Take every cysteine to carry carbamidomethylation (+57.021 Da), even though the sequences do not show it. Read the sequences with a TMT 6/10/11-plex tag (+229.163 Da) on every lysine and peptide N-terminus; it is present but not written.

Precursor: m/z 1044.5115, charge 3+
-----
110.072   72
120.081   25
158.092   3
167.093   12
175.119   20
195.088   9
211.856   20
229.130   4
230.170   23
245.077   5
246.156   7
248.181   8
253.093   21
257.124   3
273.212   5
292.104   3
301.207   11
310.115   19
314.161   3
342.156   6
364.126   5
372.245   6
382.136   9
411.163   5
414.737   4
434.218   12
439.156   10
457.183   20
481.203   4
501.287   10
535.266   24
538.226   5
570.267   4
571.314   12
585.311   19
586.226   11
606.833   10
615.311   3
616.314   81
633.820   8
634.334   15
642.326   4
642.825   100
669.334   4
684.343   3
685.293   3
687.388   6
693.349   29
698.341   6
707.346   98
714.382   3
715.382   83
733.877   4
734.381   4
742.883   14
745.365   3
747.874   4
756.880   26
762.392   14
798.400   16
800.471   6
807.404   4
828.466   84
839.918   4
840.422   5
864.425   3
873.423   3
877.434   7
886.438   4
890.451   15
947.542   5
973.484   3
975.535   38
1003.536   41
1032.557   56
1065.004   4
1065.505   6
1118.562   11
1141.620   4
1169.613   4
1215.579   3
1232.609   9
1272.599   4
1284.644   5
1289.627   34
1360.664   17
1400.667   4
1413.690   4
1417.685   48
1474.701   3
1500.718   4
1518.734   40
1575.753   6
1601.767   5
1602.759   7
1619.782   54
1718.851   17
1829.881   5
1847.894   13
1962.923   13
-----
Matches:
  AAEDVIFGHDEVTTGAGNDLQQVTGMAR	firm, 99%
Monoisotopic mass: 3130.5192 Da
Backbone bonds with an ion: 26 of 27
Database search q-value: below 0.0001
From protein: ATP-dependent zinc metalloprotease FtsH (ftsH, Q31PP7)
Neutral mass: 3130.513 Da
Annotated peaks: 110.072 imm H, 120.081 imm F, 158.092 y1-NH3, 167.093 internal GH-CO, 175.119 y1, 195.088 internal GH, 229.130 y2-NH3, 230.170 intact tag, 245.077 internal ED, 246.156 y2, 253.093 internal HD, 257.124 internal QQ, 273.212 a1, 301.207 b1, 310.115 internal GHD, 342.156 internal FGH, 364.126 internal HDE-H2O, 372.245 b2, 382.136 internal HDE, 434.218 y4, 439.156 internal GHDE, 457.183 internal FGHD, 481.203 internal HDEV, 501.287 b3, 535.266 y5, 585.311 b9²⁺, 616.314 b4, 633.820 b10-H2O²⁺, 634.334 y6, 642.825 b10²⁺, 687.388 a5, 698.341 b11-H2O²⁺, 707.346 b11²⁺, 715.382 b5, 745.365 y7-NH3, 747.874 b12-H2O²⁺, 756.880 b12²⁺, 762.392 y7, 798.400 b13-H2O²⁺, 800.471 a6, 807.404 b13²⁺, 828.466 b6, 873.423 y8-NH3, 877.434 b15-H2O²⁺, 886.438 b15²⁺, 890.451 y8, 947.542 a7, 975.535 b7, 1003.536 y9, 1032.557 b8, 1065.004 b19²⁺, 1065.505 b19²⁺ isotope, 1118.562 y10, 1141.620 a9, 1169.613 b9, 1215.579 y11-NH3, 1232.609 y11, 1272.599 y12-NH3, 1284.644 b10, 1289.627 y12, 1360.664 y13, 1400.667 y14-NH3, 1413.690 b11, 1417.685 y14, 1500.718 y15-H2O, 1518.734 y15, 1601.767 y16-H2O, 1602.759 y16-NH3, 1619.782 y16, 1718.851 y17, 1829.881 y18-H2O, 1847.894 y18, 1962.923 y19

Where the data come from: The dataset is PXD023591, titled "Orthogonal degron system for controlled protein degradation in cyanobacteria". The sample was obtained from Synechococcus elongatus PCC 7942 = FACHB-805. Acetone precipitation, TFE-assisted reduction/alkylation, trypsin/LysC digestion, C18 StageTip cleanup, TMT labelling and pooling; nanoLC C18 125-min gradient on Q Exactive HF-X, top-15 HCD DDA. Conditions of this sample: strain: PCC 7942; method: TMT labelling, nanoLC-MS/MS Q Exactive HF-X, HCD DDA; mixed conditions: uninduced, 2 h induced, 4 h induced degron system (3 replicates each). The proteins had been digested by trypsin.